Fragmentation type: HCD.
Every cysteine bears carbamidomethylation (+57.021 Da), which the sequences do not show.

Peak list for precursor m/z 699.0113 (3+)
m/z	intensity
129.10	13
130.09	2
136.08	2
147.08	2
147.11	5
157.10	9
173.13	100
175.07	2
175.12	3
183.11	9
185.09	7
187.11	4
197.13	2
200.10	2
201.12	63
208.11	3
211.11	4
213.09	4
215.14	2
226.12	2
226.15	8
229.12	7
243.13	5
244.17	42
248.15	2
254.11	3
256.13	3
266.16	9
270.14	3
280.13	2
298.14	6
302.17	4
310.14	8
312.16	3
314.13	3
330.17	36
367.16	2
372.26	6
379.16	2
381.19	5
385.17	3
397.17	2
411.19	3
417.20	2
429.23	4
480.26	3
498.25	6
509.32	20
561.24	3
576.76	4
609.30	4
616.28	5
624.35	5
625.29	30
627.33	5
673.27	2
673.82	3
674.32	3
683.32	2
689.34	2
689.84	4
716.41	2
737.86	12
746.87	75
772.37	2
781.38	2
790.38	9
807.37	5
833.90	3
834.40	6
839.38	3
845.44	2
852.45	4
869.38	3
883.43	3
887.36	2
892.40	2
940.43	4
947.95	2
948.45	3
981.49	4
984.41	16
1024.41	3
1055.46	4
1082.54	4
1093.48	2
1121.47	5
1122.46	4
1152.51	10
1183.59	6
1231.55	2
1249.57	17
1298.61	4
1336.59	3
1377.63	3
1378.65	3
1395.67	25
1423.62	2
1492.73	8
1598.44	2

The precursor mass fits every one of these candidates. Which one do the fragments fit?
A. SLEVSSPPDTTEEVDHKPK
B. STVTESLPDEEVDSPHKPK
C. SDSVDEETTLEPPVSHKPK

Best fit: A

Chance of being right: 99%
Peaks accounted for: 129.10 (y1-H2O) | 130.09 (y1-NH3) | 147.08 (int(SS-CO)) | 147.11 (y1) | 157.10 (int(SP-CO)) | 173.13 (a2) | 175.07 (int(SS)) | 183.11 (b2-H2O) | 185.09 (int(SP)) | 187.11 (int(VS)) | 201.12 (b2) | 211.11 (int(EV-H2O)) | 213.09 (int(PD)) | 215.14 (int(LE-CO)) | 226.15 (y2-H2O) | 229.12 (int(EV)) | 243.13 (int(LE)) | 244.17 (y2) | 266.16 (int(HK)) | 302.17 (a3) | 310.14 (int(PPD)) | 312.16 (b3-H2O) | 314.13 (int(PDT)) | 330.17 (b3) | 372.26 (y3) | 381.19 (int(DHK)) | 397.17 (int(SPPD)) | 411.19 (int(PPDT)) | 429.23 (b4) | 480.26 (int(VDHK)) | 498.25 (b5-H2O) | 509.32 (y4) | 624.35 (y5) | 673.27 (int(PDTTEE)) | 689.34 (y12-H2O 2+) | 737.86 (y13-H2O 2+) | 746.87 (y13 2+) | 781.38 (y14-H2O 2+) | 790.38 (y14 2+) | 833.90 (y15 2+) | 852.45 (y7) | 883.43 (y16 2+) | 947.95 (y17 2+) | 948.45 (y17 2+ isotope) | 981.49 (y8) | 1082.54 (y9) | 1183.59 (y10) | 1298.61 (y11) | 1378.65 (y12-NH3) | 1395.67 (y12) | 1492.73 (y13)